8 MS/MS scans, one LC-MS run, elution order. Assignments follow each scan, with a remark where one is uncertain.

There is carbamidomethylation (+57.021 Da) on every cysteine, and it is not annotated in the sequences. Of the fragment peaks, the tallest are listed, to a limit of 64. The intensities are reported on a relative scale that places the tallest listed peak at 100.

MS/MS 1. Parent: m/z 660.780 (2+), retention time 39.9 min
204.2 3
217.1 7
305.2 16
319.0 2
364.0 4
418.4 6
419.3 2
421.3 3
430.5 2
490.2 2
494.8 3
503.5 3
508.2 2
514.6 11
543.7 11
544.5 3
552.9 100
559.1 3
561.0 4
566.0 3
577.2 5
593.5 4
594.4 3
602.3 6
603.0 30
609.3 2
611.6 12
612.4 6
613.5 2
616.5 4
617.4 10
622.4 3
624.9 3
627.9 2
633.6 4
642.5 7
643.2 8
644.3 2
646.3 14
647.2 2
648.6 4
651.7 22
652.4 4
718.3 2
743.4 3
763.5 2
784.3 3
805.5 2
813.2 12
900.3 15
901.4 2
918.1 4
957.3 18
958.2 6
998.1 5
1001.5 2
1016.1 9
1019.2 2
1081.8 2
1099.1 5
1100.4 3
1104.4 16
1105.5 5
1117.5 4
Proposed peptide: SEFGSS(ph)PMLTGK 98%
Matched intensity: 64%
Backbone bonds with an ion: 8 of 11
Order taken from the database: P7-L9, G11-K12
Fragment assignments:
204.2 3 y2
217.1 7 b2
305.2 16 y3
319.0 2 ?
364.0 4 b3
418.4 6 ?
419.3 2 ?
421.3 3 ?
430.5 2 ?
490.2 2 b5-H2O
494.8 3 ?
503.5 3 ?
508.2 2 b5
514.6 11 ?
543.7 11 y10-H2O++
544.5 3 ?
552.9 100 y10++
559.1 3 ?
561.0 4 ?
566.0 3 ?
577.2 5 b6-H3PO4
593.5 4 ?
594.4 3 ?
602.3 6 ?
603.0 30 ?
609.3 2 ?
611.6 12 precursor-H3PO4++
612.4 6 ?
613.5 2 ?
616.5 4 ?
617.4 10 y11++
622.4 3 ?
624.9 3 ?
627.9 2 ?
633.6 4 ?
642.5 7 ?
643.2 8 ?
644.3 2 ?
646.3 14 y6
647.2 2 ?
648.6 4 ?
651.7 22 precursor-H2O++
652.4 4 ?
718.3 2 ?
743.4 3 ?
763.5 2 ?
784.3 3 ?
805.5 2 ?
813.2 12 y7
900.3 15 y8
901.4 2 y8 M+1
918.1 4 b9-H3PO4
957.3 18 y9
958.2 6 y9 M+1
998.1 5 ?
1001.5 2 ?
1016.1 9 b9
1019.2 2 ?
1081.8 2 ?
1099.1 5 ?
1100.4 3 ?
1104.4 16 y10
1105.5 5 y10 M+1
1117.5 4 b10

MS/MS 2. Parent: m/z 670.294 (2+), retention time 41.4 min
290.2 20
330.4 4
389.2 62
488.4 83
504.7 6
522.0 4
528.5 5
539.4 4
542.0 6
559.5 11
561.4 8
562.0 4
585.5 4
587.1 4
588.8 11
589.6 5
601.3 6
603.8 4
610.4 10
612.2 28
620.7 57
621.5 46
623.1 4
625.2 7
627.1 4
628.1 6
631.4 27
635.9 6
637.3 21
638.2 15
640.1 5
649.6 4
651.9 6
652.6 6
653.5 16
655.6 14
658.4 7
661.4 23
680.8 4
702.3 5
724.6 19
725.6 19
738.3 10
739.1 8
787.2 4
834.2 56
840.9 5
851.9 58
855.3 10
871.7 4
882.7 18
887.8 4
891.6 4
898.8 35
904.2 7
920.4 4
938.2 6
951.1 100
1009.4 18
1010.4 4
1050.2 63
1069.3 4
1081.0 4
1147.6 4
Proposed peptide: (pyro)-QES(ph)TETLVVDR 65%; or (pyro)-QEST(ph)ETLVVDR 20%
Fragment assignments (top candidate):
290.2 20 y2
330.4 4 ?
389.2 62 y3
488.4 83 y4
504.7 6 ?
522.0 4 ?
528.5 5 ?
539.4 4 ?
542.0 6 ?
559.5 11 ?
561.4 8 ?
562.0 4 ?
585.5 4 ?
587.1 4 ?
588.8 11 ?
589.6 5 ?
601.3 6 y5
603.8 4 ?
610.4 10 ?
612.2 28 ?
620.7 57 ?
621.5 46 precursor-H3PO4++
623.1 4 ?
625.2 7 ?
627.1 4 ?
628.1 6 ?
631.4 27 ?
635.9 6 ?
637.3 21 ?
638.2 15 ?
640.1 5 ?
649.6 4 ?
651.9 6 ?
652.6 6 ?
653.5 16 ?
655.6 14 ?
658.4 7 ?
661.4 23 precursor-H2O++
680.8 4 ?
702.3 5 y6
724.6 19 ?
725.6 19 ?
738.3 10 ?
739.1 8 ?
787.2 4 ?
834.2 56 b7-H2O
840.9 5 ?
851.9 58 ?
855.3 10 ?
871.7 4 ?
882.7 18 ?
887.8 4 ?
891.6 4 ?
898.8 35 ?
904.2 7 ?
920.4 4 ?
938.2 6 ?
951.1 100 ?
1009.4 18 ?
1010.4 4 ?
1050.2 63 b9
1069.3 4 ?
1081.0 4 ?
1147.6 4 b10-H2O

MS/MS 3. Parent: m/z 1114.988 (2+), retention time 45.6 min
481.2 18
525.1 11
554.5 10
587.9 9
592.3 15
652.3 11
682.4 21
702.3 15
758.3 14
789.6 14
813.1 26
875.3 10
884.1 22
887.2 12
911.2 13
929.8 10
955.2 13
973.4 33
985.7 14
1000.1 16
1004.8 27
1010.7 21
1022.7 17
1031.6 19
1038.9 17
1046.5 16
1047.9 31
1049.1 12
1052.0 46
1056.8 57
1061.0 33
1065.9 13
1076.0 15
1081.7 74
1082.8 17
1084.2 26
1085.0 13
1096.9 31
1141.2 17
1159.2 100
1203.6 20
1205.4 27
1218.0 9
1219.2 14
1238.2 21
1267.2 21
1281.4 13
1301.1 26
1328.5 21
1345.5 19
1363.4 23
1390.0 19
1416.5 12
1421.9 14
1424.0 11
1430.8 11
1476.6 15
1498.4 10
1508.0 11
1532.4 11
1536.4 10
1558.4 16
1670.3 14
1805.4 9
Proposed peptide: (pyro)-QPTCTELASVSVSQSSS(ph)LER 35%; or (pyro)-QPTCTELASVSVSQSS(ph)SLER 30%; or (pyro)-QPTCTELASVSVSQS(ph)SSLER 20%; or (pyro)-QPTCTELASVSVS(ph)QSSSLER 5%
Fragment assignments (top candidate):
481.2 18 ?
525.1 11 ?
554.5 10 ?
587.9 9 ?
592.3 15 ?
652.3 11 ?
682.4 21 ?
702.3 15 ?
758.3 14 y6
789.6 14 ?
813.1 26 b7
875.3 10 y8-H3PO4
884.1 22 b8
887.2 12 ?
911.2 13 ?
929.8 10 ?
955.2 13 y8-H2O
973.4 33 y8
985.7 14 ?
1000.1 16 ?
1004.8 27 ?
1010.7 21 y18++ or y19-H3PO4++
1022.7 17 ?
1031.6 19 ?
1038.9 17 ?
1046.5 16 ?
1047.9 31 ?
1049.1 12 ?
1052.0 46 ?
1056.8 57 ?
1061.0 33 ?
1065.9 13 precursor-H3PO4++
1076.0 15 ?
1081.7 74 ?
1082.8 17 ?
1084.2 26 ?
1085.0 13 ?
1096.9 31 ?
1141.2 17 y10-H2O
1159.2 100 y10
1203.6 20 ?
1205.4 27 ?
1218.0 9 ?
1219.2 14 ?
1238.2 21 ?
1267.2 21 ?
1281.4 13 ?
1301.1 26 ?
1328.5 21 ?
1345.5 19 y12
1363.4 23 ?
1390.0 19 ?
1416.5 12 y13
1421.9 14 ?
1424.0 11 ?
1430.8 11 ?
1476.6 15 ?
1498.4 10 ?
1508.0 11 ?
1532.4 11 ?
1536.4 10 ?
1558.4 16 b15
1670.3 14 ?
1805.4 9 ?

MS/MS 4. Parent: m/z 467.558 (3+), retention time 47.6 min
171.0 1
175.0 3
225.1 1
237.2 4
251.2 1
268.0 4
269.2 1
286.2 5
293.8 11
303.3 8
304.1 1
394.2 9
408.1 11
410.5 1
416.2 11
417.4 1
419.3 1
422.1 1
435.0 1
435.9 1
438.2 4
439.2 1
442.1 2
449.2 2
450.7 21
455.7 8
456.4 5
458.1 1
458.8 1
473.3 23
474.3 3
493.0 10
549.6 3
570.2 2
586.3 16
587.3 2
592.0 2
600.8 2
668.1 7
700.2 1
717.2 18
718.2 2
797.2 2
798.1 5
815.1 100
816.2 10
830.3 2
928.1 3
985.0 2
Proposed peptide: SLS(ph)ADNFIGIQR 75%; or S(ph)LSADNFIGIQR 25%
Fragment assignments (top candidate):
171.0 1 ?
175.0 3 y1
225.1 1 ?
237.2 4 y4++
251.2 1 ?
268.0 4 ?
269.2 1 ?
286.2 5 ?
293.8 11 y5++
303.3 8 y2
304.1 1 ?
394.2 9 ?
408.1 11 b7++
410.5 1 ?
416.2 11 y3
417.4 1 y3 M+1
419.3 1 ?
422.1 1 ?
435.0 1 ?
435.9 1 ?
438.2 4 ?
439.2 1 ?
442.1 2 ?
449.2 2 ?
450.7 21 ?
455.7 8 b8-H2O++
456.4 5 ?
458.1 1 ?
458.8 1 ?
473.3 23 y4
474.3 3 y4 M+1
493.0 10 b9++
549.6 3 b10++
570.2 2 b6-H3PO4
586.3 16 y5
587.3 2 y5 M+1
592.0 2 ?
600.8 2 ?
668.1 7 b6
700.2 1 ?
717.2 18 b7-H3PO4
718.2 2 b7-H3PO4 M+1
797.2 2 b7-H2O
798.1 5 b7-NH3
815.1 100 b7
816.2 10 b7 M+1
830.3 2 ?
928.1 3 ?
985.0 2 ?

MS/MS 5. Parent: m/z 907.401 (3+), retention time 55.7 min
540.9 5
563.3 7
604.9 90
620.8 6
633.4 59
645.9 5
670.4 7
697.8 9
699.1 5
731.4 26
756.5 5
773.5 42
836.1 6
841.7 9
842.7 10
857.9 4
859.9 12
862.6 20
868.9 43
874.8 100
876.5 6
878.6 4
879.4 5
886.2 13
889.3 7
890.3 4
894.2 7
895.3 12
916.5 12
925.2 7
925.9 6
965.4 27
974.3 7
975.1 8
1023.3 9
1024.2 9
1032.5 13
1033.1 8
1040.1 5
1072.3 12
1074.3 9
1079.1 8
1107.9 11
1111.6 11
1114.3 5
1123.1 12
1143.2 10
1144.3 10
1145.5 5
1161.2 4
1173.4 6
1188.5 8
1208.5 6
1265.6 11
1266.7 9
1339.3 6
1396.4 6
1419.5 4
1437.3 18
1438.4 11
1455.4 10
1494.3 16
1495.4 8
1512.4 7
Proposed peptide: ESQMT(ph)PSHGGS(ph)PVGPPQLPIMGSLR 40%; or ESQMTPS(ph)HGGS(ph)PVGPPQLPIMGSLR 30%; or ESQMT(ph)PS(ph)HGGSPVGPPQLPIMGSLR 25%
Fragment assignments (top candidate):
540.9 5 ?
563.3 7 y5
604.9 90 y11++
620.8 6 ?
633.4 59 y12++
645.9 5 ?
670.4 7 ?
697.8 9 ?
699.1 5 ?
731.4 26 y14++
756.5 5 ?
773.5 42 y7
836.1 6 ?
841.7 9 ?
842.7 10 ?
857.9 4 ?
859.9 12 ?
862.6 20 ?
868.9 43 b17-H3PO4++
874.8 100 precursor-H3PO4+++
876.5 6 ?
878.6 4 ?
879.4 5 ?
886.2 13 ?
889.3 7 ?
890.3 4 ?
894.2 7 ?
895.3 12 ?
916.5 12 ?
925.2 7 b18-H3PO4++
925.9 6 ?
965.4 27 b18-H2O++
974.3 7 ?
975.1 8 y19-H2O++
1023.3 9 b19++ or y20-H2O++
1024.2 9 ?
1032.5 13 y20++
1033.1 8 ?
1040.1 5 ?
1072.3 12 ?
1074.3 9 b10-H2O
1079.1 8 ?
1107.9 11 ?
1111.6 11 y10
1114.3 5 ?
1123.1 12 y21++
1143.2 10 ?
1144.3 10 ?
1145.5 5 ?
1161.2 4 b11-H3PO4
1173.4 6 b22++
1188.5 8 y22++
1208.5 6 ?
1265.6 11 y12
1266.7 9 y12 M+1
1339.3 6 b12-NH3
1396.4 6 ?
1419.5 4 ?
1437.3 18 ?
1438.4 11 ?
1455.4 10 b13
1494.3 16 ?
1495.4 8 ?
1512.4 7 b14

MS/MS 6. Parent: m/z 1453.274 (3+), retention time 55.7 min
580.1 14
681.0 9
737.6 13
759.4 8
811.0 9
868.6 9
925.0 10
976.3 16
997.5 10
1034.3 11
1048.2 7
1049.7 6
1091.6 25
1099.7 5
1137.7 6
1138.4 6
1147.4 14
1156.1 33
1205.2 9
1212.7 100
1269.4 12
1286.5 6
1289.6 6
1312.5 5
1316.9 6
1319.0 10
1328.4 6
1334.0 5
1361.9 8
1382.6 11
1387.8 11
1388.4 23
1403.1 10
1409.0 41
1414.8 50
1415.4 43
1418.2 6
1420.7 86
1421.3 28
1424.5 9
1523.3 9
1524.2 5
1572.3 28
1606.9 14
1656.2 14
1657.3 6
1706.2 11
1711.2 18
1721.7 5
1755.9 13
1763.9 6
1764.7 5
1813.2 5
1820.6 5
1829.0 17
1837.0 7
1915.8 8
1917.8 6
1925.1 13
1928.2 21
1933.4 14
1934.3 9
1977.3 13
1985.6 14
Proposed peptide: YIESPLESES(ph)PNDS(ph)LILEDDSEDFISDNREENQNVR 90%
Matched intensity: 51%
Backbone bonds with an ion: 17 of 35
Order taken from the database: Y1-S4, P5-E7, S8-E9, N12-D13, S14-L15, D20-E22, S26-D27, N28-E30, E31-R36
Fragment assignments:
580.1 14 y9++
681.0 9 y11++
737.6 13 y12++
759.4 8 y6
811.0 9 y13++
868.6 9 y14++
925.0 10 ?
976.3 16 ?
997.5 10 ?
1034.3 11 y17++
1048.2 7 ?
1049.7 6 ?
1091.6 25 y18++
1099.7 5 ?
1137.7 6 b19-H2O++
1138.4 6 ?
1147.4 14 ?
1156.1 33 y19++
1205.2 9 ?
1212.7 100 y20++
1269.4 12 y21++
1286.5 6 ?
1289.6 6 ?
1312.5 5 b11
1316.9 6 ?
1319.0 10 ?
1328.4 6 ?
1334.0 5 ?
1361.9 8 ?
1382.6 11 ?
1387.8 11 ?
1388.4 23 ?
1403.1 10 ?
1409.0 41 y23++
1414.8 50 ?
1415.4 43 ?
1418.2 6 ?
1420.7 86 precursor-H3PO4+++
1421.3 28 ?
1424.5 9 ?
1523.3 9 ?
1524.2 5 ?
1572.3 28 y26++
1606.9 14 y27-H3PO4++
1656.2 14 y27++
1657.3 6 ?
1706.2 11 ?
1711.2 18 y28-H2O++
1721.7 5 ?
1755.9 13 ?
1763.9 6 y29++
1764.7 5 ?
1813.2 5 ?
1820.6 5 ?
1829.0 17 ?
1837.0 7 b16-H3PO4
1915.8 8 ?
1917.8 6 b16-NH3
1925.1 13 ?
1928.2 21 ?
1933.4 14 y32++
1934.3 9 ?
1977.3 13 ?
1985.6 14 ?

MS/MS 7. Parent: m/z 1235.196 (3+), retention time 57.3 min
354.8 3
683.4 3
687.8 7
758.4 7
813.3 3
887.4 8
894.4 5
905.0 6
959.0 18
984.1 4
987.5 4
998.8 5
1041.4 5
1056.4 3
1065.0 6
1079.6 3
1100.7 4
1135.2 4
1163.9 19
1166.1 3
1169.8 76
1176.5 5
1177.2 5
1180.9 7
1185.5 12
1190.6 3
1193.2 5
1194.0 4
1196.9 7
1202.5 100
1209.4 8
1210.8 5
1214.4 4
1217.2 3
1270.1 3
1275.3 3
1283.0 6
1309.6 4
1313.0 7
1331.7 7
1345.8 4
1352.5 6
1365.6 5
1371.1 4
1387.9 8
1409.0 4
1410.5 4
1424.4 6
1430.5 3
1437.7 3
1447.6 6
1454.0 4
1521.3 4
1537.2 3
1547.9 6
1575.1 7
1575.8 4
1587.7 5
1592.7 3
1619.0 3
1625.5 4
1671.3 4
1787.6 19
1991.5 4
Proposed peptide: (ac)-MEDVTLHIVERPYSGFPDAS(ph)S(ph)EGPEPTQGEAR 98%
Matched intensity: 57%
Backbone bonds with an ion: 9 of 31
Order taken from the database: M1-E10, P12-S14, G15-F16, P17-D18, S20-E22, G23-P24, P26-R32
Fragment assignments:
354.8 3 ?
683.4 3 b11++
687.8 7 ?
758.4 7 y7
813.3 3 ?
887.4 8 y8
894.4 5 y16++
905.0 6 ?
959.0 18 b16++ or y17-H2O++
984.1 4 ?
987.5 4 ?
998.8 5 ?
1041.4 5 y10
1056.4 3 ?
1065.0 6 b18++
1079.6 3 ?
1100.7 4 b19++
1135.2 4 b20-H3PO4++
1163.9 19 ?
1166.1 3 ?
1169.8 76 y21++
1176.5 5 ?
1177.2 5 ?
1180.9 7 ?
1185.5 12 ?
1190.6 3 ?
1193.2 5 ?
1194.0 4 ?
1196.9 7 ?
1202.5 100 precursor-H3PO4+++
1209.4 8 b10
1210.8 5 ?
1214.4 4 ?
1217.2 3 ?
1270.1 3 ?
1275.3 3 ?
1283.0 6 b22-H3PO4++
1309.6 4 ?
1313.0 7 ?
1331.7 7 ?
1345.8 4 ?
1352.5 6 ?
1365.6 5 b11
1371.1 4 ?
1387.9 8 ?
1409.0 4 b24++
1410.5 4 ?
1424.4 6 b25-H3PO4++
1430.5 3 ?
1437.7 3 ?
1447.6 6 ?
1454.0 4 ?
1521.3 4 ?
1537.2 3 ?
1547.9 6 ?
1575.1 7 ?
1575.8 4 ?
1587.7 5 b28-H3PO4++
1592.7 3 y15-H3PO4
1619.0 3 ?
1625.5 4 ?
1671.3 4 ?
1787.6 19 y16
1991.5 4 y18

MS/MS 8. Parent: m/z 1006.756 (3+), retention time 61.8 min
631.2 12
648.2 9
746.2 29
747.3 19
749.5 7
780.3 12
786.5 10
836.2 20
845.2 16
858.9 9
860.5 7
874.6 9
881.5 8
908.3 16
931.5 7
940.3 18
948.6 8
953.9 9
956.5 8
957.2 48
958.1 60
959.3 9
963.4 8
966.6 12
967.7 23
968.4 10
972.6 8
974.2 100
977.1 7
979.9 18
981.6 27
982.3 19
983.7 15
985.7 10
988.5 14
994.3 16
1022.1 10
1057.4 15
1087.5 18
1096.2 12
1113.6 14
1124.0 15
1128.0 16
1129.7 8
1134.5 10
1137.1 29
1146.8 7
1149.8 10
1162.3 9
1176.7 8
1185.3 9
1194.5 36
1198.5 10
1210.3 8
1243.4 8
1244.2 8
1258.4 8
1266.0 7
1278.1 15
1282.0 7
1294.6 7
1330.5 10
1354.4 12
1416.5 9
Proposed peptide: GSS(ph)PDVHTLLEITEESDAVLVDKSDS(ph)D 45%; or GSS(ph)PDVHTLLEITEESDAVLVDKS(ph)DSD 30%; or GS(ph)SPDVHTLLEITEESDAVLVDKSDS(ph)D 10%; or GS(ph)SPDVHTLLEITEESDAVLVDKS(ph)DSD 5%
Fragment assignments (top candidate):
631.2 12 y5
648.2 9 y6-H3PO4
746.2 29 y6
747.3 19 ?
749.5 7 ?
780.3 12 b14++
786.5 10 ?
836.2 20 ?
845.2 16 ?
858.9 9 ?
860.5 7 ?
874.6 9 ?
881.5 8 ?
908.3 16 ?
931.5 7 ?
940.3 18 y8-H2O
948.6 8 ?
953.9 9 ?
956.5 8 ?
957.2 48 ?
958.1 60 y8
959.3 9 ?
963.4 8 ?
966.6 12 y17++
967.7 23 ?
968.4 10 ?
972.6 8 ?
974.2 100 precursor-H3PO4+++
977.1 7 ?
979.9 18 ?
981.6 27 b18++
982.3 19 ?
983.7 15 ?
985.7 10 ?
988.5 14 ?
994.3 16 ?
1022.1 10 b19-H2O++
1057.4 15 y9
1087.5 18 b20++ or b10
1096.2 12 ?
1113.6 14 ?
1124.0 15 ?
1128.0 16 ?
1129.7 8 ?
1134.5 10 ?
1137.1 29 b21++
1146.8 7 ?
1149.8 10 ?
1162.3 9 ?
1176.7 8 ?
1185.3 9 ?
1194.5 36 b22++
1198.5 10 y21++ or b11-H2O
1210.3 8 ?
1243.4 8 y11
1244.2 8 ?
1258.4 8 ?
1266.0 7 ?
1278.1 15 ?
1282.0 7 ?
1294.6 7 ?
1330.5 10 y12
1354.4 12 y24++
1416.5 9 ?

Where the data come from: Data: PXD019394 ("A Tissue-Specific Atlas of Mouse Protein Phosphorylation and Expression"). The sample is from Mus musculus. Part of a tissue atlas of mouse protein expression and phosphorylation across nine tissues. These runs hold brain protein expression profiled by GeLC-MS, with 12 gel slices, and testis phosphoproteome profiled by SCX fractionation and IMAC enrichment, with 12 fractions each injected twice. Sample details: run type: fraction series; material: testis; extract: phosphopeptides, SCX-IMAC enrichment; fraction: 4. Digest: trypsin. Mass spectrometer LTQ Orbitrap, fragmentation CID. Expect fragment mass errors of up to 0.5 m/z.